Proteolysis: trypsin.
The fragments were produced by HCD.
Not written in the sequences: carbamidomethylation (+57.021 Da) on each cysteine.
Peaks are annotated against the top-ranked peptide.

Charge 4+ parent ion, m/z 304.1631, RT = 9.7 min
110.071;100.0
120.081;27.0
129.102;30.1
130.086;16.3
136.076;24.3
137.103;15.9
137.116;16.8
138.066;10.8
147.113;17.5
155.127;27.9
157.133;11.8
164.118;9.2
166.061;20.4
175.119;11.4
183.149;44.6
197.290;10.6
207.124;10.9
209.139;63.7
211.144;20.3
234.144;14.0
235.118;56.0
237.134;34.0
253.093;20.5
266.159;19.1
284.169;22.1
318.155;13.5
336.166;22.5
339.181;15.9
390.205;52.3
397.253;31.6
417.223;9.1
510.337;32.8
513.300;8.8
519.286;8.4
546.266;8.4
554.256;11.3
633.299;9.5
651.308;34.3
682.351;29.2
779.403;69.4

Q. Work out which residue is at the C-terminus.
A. Lysine [K].

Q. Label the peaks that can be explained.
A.
147.113 → y1
234.144 → y2
519.286 → y4
682.351 → y5
779.403 → y6
390.205 → y6(2+)
339.181 → y8(3+)
336.166 → b3
129.102 → y1-H2O
130.086 → y1-NH3
318.155 → b3-H2O
417.223 → b4-H2O
546.266 → int PYRE
633.299 → int PYRES
110.071 → imm. H
136.076 → imm. Y

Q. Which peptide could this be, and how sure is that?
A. TPHVPYRESK
Match confidence: 0.99

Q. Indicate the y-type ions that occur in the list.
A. y1, y2, y4, y5, y6 and y8.

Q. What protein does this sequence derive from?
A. Kinesin-like protein KIF11 (KIF11, P52732), residues 306 to 315.